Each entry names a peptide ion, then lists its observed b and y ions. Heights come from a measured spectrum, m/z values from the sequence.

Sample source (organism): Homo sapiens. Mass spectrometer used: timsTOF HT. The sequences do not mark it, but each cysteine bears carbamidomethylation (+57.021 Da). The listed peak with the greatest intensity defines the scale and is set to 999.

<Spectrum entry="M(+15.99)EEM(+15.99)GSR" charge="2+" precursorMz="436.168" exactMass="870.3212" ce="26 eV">
<mz>277.0853 319.1725 466.2079 595.2504 724.2930</mz>
<I>394 999 577 547 317</I>
<annotation>"b2" "y3" "y4" "y5" "y6"</annotation>
</Spectrum>

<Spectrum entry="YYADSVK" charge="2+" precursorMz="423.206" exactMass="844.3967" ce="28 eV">
<mz>246.1812 327.1339 333.2133 398.1711 448.2402 513.1980 519.2773 600.2300 682.3406</mz>
<I>106 62 287 39 299 49 999 42 800</I>
<annotation>"y2" "b2" "y3" "b3" "y4" "b4" "y5" "b5" "y6"</annotation>
</Spectrum>

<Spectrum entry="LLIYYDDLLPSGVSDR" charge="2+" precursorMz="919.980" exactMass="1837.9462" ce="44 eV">
<mz>227.1754 340.2595 377.1779 476.2463 503.3228 533.2678 620.2998 666.3861 717.3526 781.4131 830.4366 896.4400 943.5207 1009.5240 1058.5476 1122.6082 1173.5746 1336.6379 1499.7013</mz>
<I>74 84 69 138 152 87 138 65 999 71 351 126 81 101 71 69 135 111 38</I>
<annotation>"b2" "b3" "y3" "y4" "b4" "y5" "y6" "b5" "y7" "b6" "y8" "b7" "y9" "b8" "y10" "b9" "y11" "y12" "y13"</annotation>
</Spectrum>

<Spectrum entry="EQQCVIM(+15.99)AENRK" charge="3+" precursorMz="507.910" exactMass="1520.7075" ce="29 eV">
<mz>386.1670 546.2994 568.7812 617.3365 632.8105 645.2661 764.3719 877.4560</mz>
<I>315 275 503 999 448 425 409 307</I>
<annotation>"b3" "y4" "y9 2+" "y5" "y10 2+" "b5" "y6" "y7"</annotation>
</Spectrum>

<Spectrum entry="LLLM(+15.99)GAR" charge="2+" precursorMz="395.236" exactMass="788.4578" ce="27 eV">
<mz>227.1754 303.1775 340.2595 450.2129 563.2970 676.3810</mz>
<I>270 380 385 557 999 203</I>
<annotation>"b2" "y3" "b3" "y4" "y5" "y6"</annotation>
</Spectrum>

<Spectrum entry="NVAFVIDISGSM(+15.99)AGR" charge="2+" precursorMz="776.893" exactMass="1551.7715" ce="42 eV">
<mz>214.1186 285.1557 303.1775 432.2242 450.2129 531.2925 537.2449 594.2664 644.3766 681.2985 759.4036 794.3825 909.4095 959.5197 1022.4935 1121.5619 1268.6304 1339.6675</mz>
<I>259 301 354 518 396 354 396 338 476 307 196 365 529 275 999 396 233 497</I>
<annotation>"b2" "b3" "y3" "b4" "y4" "b5" "y5" "y6" "b6" "y7" "b7" "y8" "y9" "b9" "y10" "y11" "y12" "y13"</annotation>
</Spectrum>

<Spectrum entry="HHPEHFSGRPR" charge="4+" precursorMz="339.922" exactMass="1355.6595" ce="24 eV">
<mz>251.1139 272.1717 275.1251 286.6668 319.6433 360.2010 372.1779 393.1775 428.2728 428.7305 485.2943 493.2518 501.2205 541.7781 572.3263 638.2794 719.3947 856.4537 985.4962</mz>
<I>210 148 666 367 179 999 173 204 194 271 426 481 327 321 250 157 552 185 120</I>
<annotation>"b4 2+" "y2" "b2" "y5 2+" "b5 2+" "y6 2+" "b3" "b6 2+" "y3" "y7 2+" "y4" "y8 2+" "b4" "y9 2+" "y5" "b5" "y6" "y7" "y8"</annotation>
</Spectrum>

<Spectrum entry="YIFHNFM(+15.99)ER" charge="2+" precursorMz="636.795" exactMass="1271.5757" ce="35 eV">
<mz>277.1547 304.1616 424.2231 561.2820 598.2654 675.3250 712.3083 822.3933 849.3672 996.4356 1098.4713</mz>
<I>380 535 457 310 352 310 514 373 352 999 345</I>
<annotation>"b2" "y2" "b3" "b4" "y4" "b5" "y5" "b6" "y6" "y7" "b8"</annotation>
</Spectrum>

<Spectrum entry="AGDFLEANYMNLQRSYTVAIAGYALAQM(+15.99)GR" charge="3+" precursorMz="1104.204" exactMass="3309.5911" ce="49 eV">
<mz>346.1814 379.1758 391.1612 463.2317 504.2453 507.2344 527.2609 578.2715 633.2878 691.3556 704.3250 762.3927 812.3828 818.3679 855.8989 922.4778 925.4560 937.4305 981.4312 982.4775 986.5071 987.9543 1037.4885 1043.0491 1053.5146 1073.0071 1100.0706 1112.4717 1129.5492 1165.5908 1166.5986 1226.5146 1237.6357 1247.1224 1275.1101 1304.1439 1310.6287 1336.7042 1339.5988 1339.6625 1367.1707 1402.6892 1404.1838 1437.7518 1460.7258 1467.6573 1600.8152</mz>
<I>213 278 195 309 705 260 204 303 285 575 461 504 130 322 220 201 121 232 111 999 136 278 383 105 510 563 176 232 142 504 554 244 114 260 130 260 198 167 105 464 161 179 362 114 179 102 207</I>
<annotation>"y6 2+" "y3" "b4" "y8 2+" "b5" "y4" "y10 2+" "y5" "b6" "y6" "b7" "y7" "b14 2+" "b8" "b15 2+" "y17 2+" "y8" "b16 2+" "b9" "y9" "y18 2+" "b17 2+" "b18 2+" "y19 2+" "y10" "b19 2+" "y20 2+" "b10" "b20 2+" "y21 2+" "y11" "b11" "y12" "y22 2+" "b23 2+" "y23 2+" "b24 2+" "y13" "b12" "y24 2+" "b25 2+" "b26 2+" "y25 2+" "y14" "y26 2+" "b13" "y15"</annotation>
</Spectrum>

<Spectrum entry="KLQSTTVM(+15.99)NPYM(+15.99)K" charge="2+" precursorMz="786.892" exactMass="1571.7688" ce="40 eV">
<mz>294.1482 370.2449 457.2115 457.2769 554.2643 558.3246 659.3723 668.3073 758.4407 815.3427 905.4761 914.4110 1015.4587</mz>
<I>724 999 811 608 478 579 637 594 753 999 695 565 434</I>
<annotation>"y2" "b3" "y3" "b4" "y4" "b5" "b6" "y5" "b7" "y6" "b8" "y7" "y8"</annotation>
</Spectrum>

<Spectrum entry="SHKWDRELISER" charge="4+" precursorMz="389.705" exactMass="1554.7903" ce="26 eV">
<mz>225.0982 304.1616 391.1936 405.7039 451.7563 470.2252 504.2776 526.7672 539.2725 602.3094 617.3617 654.2994 666.3569 810.4006 939.4431</mz>
<I>503 258 999 609 780 509 562 681 357 734 410 357 443 205 205</I>
<annotation>"b2" "y2" "y3" "b6 2+" "y7 2+" "b7 2+" "y4" "b8 2+" "b4" "y9 2+" "y5" "b5" "y10 2+" "b6" "b7"</annotation>
</Spectrum>

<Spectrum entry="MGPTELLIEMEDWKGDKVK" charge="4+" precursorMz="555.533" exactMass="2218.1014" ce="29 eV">
<mz>374.2762 387.1697 430.7531 489.3031 516.2123 546.3246 552.7878 618.3081 629.2963 674.4196 682.8294 739.3714 742.3804 795.9135 855.4645 860.4988 975.5258 1104.5684 1235.6089 1364.6515</mz>
<I>679 381 732 336 282 625 564 869 999 282 823 420 732 496 305 297 252 374 336 359</I>
<annotation>"y3" "b4" "y7 2+" "y4" "b5" "y5" "y9 2+" "y10 2+" "b6" "y6" "y11 2+" "y12 2+" "b7" "y13 2+" "b8" "y7" "y8" "y9" "y10" "y11"</annotation>
</Spectrum>

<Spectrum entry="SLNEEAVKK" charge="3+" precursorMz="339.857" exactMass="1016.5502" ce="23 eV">
<mz>275.2078 315.1663 352.2029 374.2762 444.2089 445.3133 574.3559 703.3985 817.4414</mz>
<I>821 467 971 458 532 831 999 616 467</I>
<annotation>"y2" "b3" "y6 2+" "y3" "b4" "y4" "y5" "y6" "y7"</annotation>
</Spectrum>